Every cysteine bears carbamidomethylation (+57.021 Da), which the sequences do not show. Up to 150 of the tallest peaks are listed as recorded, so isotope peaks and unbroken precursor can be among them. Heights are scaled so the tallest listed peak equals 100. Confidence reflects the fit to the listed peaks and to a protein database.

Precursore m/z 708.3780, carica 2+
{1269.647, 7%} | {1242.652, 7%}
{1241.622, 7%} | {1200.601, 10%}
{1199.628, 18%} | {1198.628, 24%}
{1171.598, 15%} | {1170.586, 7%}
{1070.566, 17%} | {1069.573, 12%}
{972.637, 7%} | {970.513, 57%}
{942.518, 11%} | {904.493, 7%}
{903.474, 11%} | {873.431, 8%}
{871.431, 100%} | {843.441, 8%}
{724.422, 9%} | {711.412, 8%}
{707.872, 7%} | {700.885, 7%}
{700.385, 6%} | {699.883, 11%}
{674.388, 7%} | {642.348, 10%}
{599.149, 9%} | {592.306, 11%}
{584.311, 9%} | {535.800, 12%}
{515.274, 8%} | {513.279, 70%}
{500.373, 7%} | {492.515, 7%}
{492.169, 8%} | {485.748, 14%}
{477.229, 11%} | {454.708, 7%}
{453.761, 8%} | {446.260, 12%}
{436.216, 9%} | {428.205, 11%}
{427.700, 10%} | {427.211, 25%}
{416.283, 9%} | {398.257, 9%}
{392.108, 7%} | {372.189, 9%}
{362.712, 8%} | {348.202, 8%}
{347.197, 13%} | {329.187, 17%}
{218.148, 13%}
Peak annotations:
* 218.148 = y2
* 329.187 = y3-H2O
* 347.197 = y3
* 398.257 = b3
* 427.211 = b8-H2O++
* 427.700 = b8-NH3++
* 436.216 = b8++
* 446.260 = y4
* 477.229 = b9-NH3++
* 485.748 = b9++
* 513.279 = b4
* 584.311 = b5
* 871.431 = b8
* 903.474 = y9
* 970.513 = b9
* 1069.573 = b10
* 1198.628 = b11
* 1199.628 = b11 isotope
* 1241.622 = y12-H2O
* 1269.647 = b12
Possible sequences:
1. RIQN(+0.98)AGTEVVEAK (secure, 99%)
Modified residues: deamidation on N4
Chemical formula: C59H102N18O22
Theoretical neutral mass: 1414.7416 Da
Intensity explained: 61%
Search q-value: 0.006
Observed mass: 1414.741 Da

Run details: Digested with trypsin.